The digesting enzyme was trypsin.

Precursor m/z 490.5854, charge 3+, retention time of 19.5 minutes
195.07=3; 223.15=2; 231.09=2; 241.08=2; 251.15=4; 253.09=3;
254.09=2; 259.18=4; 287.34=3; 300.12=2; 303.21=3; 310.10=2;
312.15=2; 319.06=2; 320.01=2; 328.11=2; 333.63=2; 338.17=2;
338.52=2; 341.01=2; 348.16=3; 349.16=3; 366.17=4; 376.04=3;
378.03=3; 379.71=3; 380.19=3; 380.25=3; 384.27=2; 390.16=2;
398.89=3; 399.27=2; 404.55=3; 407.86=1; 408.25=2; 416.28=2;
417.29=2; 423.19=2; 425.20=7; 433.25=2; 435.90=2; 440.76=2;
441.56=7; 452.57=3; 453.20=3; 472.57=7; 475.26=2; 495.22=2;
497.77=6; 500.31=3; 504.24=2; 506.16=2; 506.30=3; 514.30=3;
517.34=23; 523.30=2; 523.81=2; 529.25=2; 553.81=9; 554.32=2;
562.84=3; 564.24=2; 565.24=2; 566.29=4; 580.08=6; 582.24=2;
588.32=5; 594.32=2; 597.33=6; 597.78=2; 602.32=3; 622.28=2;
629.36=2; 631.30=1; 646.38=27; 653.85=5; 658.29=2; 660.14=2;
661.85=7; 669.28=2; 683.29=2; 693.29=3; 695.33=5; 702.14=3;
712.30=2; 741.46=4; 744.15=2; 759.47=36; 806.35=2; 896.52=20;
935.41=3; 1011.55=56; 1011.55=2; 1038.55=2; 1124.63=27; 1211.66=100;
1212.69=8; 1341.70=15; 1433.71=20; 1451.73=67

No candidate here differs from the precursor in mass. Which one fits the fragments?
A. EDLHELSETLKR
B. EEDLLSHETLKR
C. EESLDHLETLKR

C, peptide EESLDHLETLKR. The b and y ion matches total 5 for A, 5 for B and 9 for C.

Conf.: 99%
Fragment assignments: 1211.66 y10; 759.47 y6; 1124.63 y9; 646.38 y5; 517.34 y4; 896.52 y7; 553.81 y9-H2O²⁺; 661.85 y11-H2O²⁺; 597.33 y10-H2O²⁺; 259.18 y4²⁺; 251.15 HL internal; 741.46 y6-H2O; 303.21 y2; 500.31 y4-NH3; 935.41 b8-H2O; 1011.55 y8; 629.36 y5-NH3; 399.27 y3-NH3; 231.09 a2; 328.11 b3-H2O